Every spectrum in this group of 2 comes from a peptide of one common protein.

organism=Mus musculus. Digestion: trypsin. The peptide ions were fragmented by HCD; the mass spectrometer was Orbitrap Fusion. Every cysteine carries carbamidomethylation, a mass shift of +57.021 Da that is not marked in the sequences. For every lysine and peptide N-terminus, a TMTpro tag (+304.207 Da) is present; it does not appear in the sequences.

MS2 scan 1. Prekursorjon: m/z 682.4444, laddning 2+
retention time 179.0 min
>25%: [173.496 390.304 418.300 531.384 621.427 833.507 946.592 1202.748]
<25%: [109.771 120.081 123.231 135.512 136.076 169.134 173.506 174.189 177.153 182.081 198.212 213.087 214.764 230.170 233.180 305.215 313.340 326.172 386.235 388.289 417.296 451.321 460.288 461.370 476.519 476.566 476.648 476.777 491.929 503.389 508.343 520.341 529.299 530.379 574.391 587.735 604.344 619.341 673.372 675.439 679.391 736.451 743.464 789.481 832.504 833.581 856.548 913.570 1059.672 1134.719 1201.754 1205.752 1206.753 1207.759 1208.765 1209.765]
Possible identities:
#1 ILPDLGK: firm
Fragment matches: y1 451.321 | y2 508.343 | y3 621.427 | y4 736.451 | y5 833.507 | y6 946.592 | b1 418.300 | b2 531.384 | b4 743.464 | b5 856.548 | b6 913.570 | a1 390.304 | a2 503.389 | int PD 213.087 | int LPD 326.172 | cleaved tag 305.215

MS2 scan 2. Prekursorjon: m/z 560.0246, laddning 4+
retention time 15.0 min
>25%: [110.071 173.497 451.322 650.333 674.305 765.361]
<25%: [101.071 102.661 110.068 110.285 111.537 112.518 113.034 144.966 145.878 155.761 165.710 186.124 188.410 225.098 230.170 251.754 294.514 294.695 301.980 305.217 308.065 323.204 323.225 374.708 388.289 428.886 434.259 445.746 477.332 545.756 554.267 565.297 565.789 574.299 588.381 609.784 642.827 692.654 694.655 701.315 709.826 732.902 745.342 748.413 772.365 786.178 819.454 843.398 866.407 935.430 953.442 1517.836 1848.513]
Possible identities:
#1 ETDDTSHQEAACHK: firm
Fragment matches: y1 451.322 | y2 588.381 | y2^2 294.695 | y3 748.413 | y3^2 374.708 | y4 819.454 | y5^2 445.746 | y7^2 574.299 | y8^2 642.827 | y8^3 428.886 | b1 434.259 | b3 650.333 | b4 765.361 | b5 866.407 | b6 953.442 | b7^2 545.756 | b8^2 609.784 | b9^2 674.305 | b10^2 709.826 | b11^2 745.342 | y7-H2O^2 565.297 | y7-NH3^2 565.789 | b6-H2O 935.430 | b10-NH3^2 701.315 | int SH 225.098 | imm Q 101.071 | imm H 110.071 | cleaved tag 305.217

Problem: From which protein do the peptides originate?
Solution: Alpha-1-antiproteinase (SERPINA1, P34955, Bos taurus).

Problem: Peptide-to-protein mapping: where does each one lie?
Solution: ETDDTSHQEAACHK (34-47), ILPDLGK (275-281).

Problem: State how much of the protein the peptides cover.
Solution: Sequence coverage is 5% (21 of 416 residues).